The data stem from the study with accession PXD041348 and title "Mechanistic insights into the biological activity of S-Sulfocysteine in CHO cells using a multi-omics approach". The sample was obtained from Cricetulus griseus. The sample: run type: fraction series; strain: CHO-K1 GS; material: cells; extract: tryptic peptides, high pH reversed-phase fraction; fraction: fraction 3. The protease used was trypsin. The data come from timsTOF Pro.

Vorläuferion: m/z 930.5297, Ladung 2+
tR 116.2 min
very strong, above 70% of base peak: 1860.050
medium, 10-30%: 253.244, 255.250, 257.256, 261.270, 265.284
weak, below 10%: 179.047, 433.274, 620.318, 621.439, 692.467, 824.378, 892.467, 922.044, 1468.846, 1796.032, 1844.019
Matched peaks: prec = 1860.050, y4 = 692.467, b1 = 433.274, b5 = 892.467
Best candidate: [+304.2071]-QAMQEYIAAVK[+304.2071]
Estimated probability: 0.90
Elemental formula: C71[13C]14H140N16[15N]4O23S
Calculated mass: 1859.0472 Da
Precursor mass error: -1.3 ppm
Bonds covered: 3 of 10